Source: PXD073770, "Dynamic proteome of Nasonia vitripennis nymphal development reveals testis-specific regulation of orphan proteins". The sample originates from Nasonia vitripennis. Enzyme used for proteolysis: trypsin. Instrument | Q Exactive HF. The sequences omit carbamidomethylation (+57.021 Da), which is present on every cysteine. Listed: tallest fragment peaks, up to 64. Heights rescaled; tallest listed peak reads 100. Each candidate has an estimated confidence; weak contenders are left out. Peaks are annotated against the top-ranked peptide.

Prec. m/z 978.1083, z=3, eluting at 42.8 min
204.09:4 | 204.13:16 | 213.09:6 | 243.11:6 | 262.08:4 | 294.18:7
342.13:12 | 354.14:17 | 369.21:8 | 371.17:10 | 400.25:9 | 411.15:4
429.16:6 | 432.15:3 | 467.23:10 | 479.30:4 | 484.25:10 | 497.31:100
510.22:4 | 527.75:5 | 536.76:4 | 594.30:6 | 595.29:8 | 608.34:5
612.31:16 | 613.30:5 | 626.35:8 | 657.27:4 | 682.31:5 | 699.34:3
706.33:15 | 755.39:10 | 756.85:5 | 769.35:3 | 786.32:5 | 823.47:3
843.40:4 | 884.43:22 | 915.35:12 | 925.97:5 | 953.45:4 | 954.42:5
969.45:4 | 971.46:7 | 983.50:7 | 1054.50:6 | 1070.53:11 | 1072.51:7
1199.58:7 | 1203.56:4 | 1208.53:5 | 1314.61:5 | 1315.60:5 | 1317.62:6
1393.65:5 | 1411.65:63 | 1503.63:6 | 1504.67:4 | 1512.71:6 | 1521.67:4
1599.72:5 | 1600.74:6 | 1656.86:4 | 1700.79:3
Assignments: y2+ +GK = 204.13; y4+ +PV = 400.25; y5+ +P = 497.31; y6+ +E = 626.35; y7+ +E = 755.39; y8+ +E = 884.43; y9+ +V = 983.50; y10+ +S = 1070.53; y11+ +E = 1199.58; y12+ +D = 1314.61; y13+ +P = 1411.65; y13++ = 706.33; y14+ +T = 1512.71; y14++ = 756.85; y15+ +S = 1599.72; y16+ +T = 1700.79; b2+ +QN = 243.11; b3+ +Q = 371.17; b4+ +L = 484.25; b5+ +Q = 612.31; b6+ +S = 699.34; b8+ +SG = 843.40; b9+ +Q = 971.46; b10+ +T = 1072.51; b14+ = 1521.67; y6-H2O+ = 608.34; y13-H2O+ = 1393.65; b3-NH3+ = 354.14; b4-NH3+ = 467.23; b5-H2O+ = 594.30; b5-NH3+ = 595.29; b6-NH3+ = 682.31; b7-NH3+ = 769.35; b9-H2O+ = 953.45; b9-NH3+ = 954.42; b10-H2O+ = 1054.50; b14-H2O+ = 1503.63; int. PD = 213.09; int. TC = 262.08; int. PPV = 294.18; int. PDE = 342.13; int. PDES = 429.16; int. PDESVE = 657.27
Likeliest peptide: QNQLQSSGQTCTSTPDESVEEEPPVGK (99%)
Modifications: only the fixed ones
Molecular formula: C118H190N34O51S
Precursor error: -0.3 ppm
Share of listed intensity explained: 82%
Cleavages seen: 22 of 26
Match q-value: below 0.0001
Precursor neutral mass: 2931.303 Da